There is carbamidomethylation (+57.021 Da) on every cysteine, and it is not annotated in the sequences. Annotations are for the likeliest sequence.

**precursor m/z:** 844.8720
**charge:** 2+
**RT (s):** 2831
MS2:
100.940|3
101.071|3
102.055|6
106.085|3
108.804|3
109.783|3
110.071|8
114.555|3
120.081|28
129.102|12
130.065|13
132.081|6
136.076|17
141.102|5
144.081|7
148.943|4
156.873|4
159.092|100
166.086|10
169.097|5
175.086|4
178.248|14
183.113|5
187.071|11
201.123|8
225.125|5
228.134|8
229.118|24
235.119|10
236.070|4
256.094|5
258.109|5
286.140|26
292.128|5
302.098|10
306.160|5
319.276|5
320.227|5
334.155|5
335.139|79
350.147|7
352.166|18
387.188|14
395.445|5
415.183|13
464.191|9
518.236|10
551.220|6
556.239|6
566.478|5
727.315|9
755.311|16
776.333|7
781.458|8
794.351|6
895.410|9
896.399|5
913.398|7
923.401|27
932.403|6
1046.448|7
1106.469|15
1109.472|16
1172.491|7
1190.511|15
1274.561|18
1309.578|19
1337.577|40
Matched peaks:
- 166.086: y1
- 352.166: y2
- 1106.469: y9
- 1274.561: y11
- 229.118: b2
- 286.140: b3
- 415.183: b4
- 932.403: b9
- 1046.448: b10
- 1190.511: b12
- 1337.577: b13
- 334.155: y2-H2O
- 1172.491: b12-H2O
- 201.123: a2
- 387.188: a4
- 1309.578: a13
- 141.102: internal PA-CO
- 169.097: internal PA
- 187.071: internal GE
- 235.119: internal PH
- 292.128: internal SGF
- 302.098: internal N(+0.98)GE
- 350.147: internal PHD
- 464.191: internal PHDN
- 518.236: internal PAPHD
- 551.220: internal PHDNS
- 102.055: immonium E
- 110.071: immonium H
- 120.081: immonium F
- 159.092: immonium W
Best candidate: LN(+0.98)GEPAPHDNSGFWF - firm, 98%
Molecular formula: C78H101N19O24
Calculated mass: 1687.7267 Da
Precursor error: +1.6 ppm
Intensity explained: 57%
Precursor neutral mass: 1687.729 Da
Stretches of unproven order: L1-N2, P5-A6, P7-D9, S11-G12

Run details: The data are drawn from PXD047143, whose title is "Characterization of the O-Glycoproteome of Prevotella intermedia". The sample derives from Prevotella intermedia ATCC 25611 = DSM 20706. Sample details: strain: ATCC 25611. The digestion used trypsin. Instrument used: Orbitrap Fusion Lumos.